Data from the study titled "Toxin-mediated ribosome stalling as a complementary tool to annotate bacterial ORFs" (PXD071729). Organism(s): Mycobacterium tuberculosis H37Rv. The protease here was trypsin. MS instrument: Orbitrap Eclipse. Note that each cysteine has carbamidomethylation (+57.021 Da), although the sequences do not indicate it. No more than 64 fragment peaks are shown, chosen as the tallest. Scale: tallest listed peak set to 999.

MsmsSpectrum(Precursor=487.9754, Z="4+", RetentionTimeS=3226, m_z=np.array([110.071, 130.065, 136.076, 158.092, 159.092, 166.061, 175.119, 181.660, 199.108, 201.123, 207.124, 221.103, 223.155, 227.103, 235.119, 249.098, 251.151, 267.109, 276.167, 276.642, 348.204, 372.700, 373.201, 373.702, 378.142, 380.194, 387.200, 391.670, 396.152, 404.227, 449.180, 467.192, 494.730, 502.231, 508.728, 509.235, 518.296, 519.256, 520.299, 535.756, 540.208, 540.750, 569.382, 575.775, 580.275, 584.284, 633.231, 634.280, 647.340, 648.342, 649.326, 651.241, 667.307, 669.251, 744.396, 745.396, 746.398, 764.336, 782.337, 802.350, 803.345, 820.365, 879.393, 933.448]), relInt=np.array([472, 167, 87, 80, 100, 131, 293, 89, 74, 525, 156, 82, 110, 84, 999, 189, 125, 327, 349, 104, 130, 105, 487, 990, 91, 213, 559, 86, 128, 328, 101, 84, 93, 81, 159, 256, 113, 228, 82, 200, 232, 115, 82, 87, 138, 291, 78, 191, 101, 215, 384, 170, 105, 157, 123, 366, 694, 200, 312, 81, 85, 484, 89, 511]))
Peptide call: LEHEASDPHLWDDQTR
Assignment confidence: secure, 99%
Molecular formula: C83H121N25O30
Theoretical neutral mass: 1947.8711 Da
Precursor mass error: +0.7 ppm
Matched intensity: 58%
Cleavages seen: 13 of 15
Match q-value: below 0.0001
Neutral mass: 1947.872 Da
Residues the ladder does not order: L1-H3
Peak assignments: 235.119 [internal PH] | 387.200 [y3-NH3] | 933.448 [y7] | 820.365 [y6] | 110.071 [immonium H] | 276.167 [y2] | 404.227 [y3] | 267.109 [internal EH] | 782.337 [b7] | 175.119 [y1] | 584.284 [y9²⁺] | 509.235 [b4] | 519.256 [y4] | 380.194 [b3] | 535.756 [y8²⁺] | 764.336 [b13-H2O²⁺] | 634.280 [y5] | 249.098 [internal EH-H2O] | 508.728 [b9²⁺] | 207.124 [internal PH-CO] | 580.275 [b5] | 348.204 [internal PHL] | 396.152 [internal EHE] | 251.151 [internal HL] | 223.155 [internal HL-CO] | 667.307 [b6] | 159.092 [immonium W] | 378.142 [internal EHE-H2O] | 879.393 [b8] | 575.775 [y9-NH3²⁺] | 391.670 [b7²⁺] | 803.345 [y6-NH3] | 467.192 [internal EHEA] | 502.231 [y4-NH3] | 802.350 [y6-H2O] | 158.092 [y1-NH3]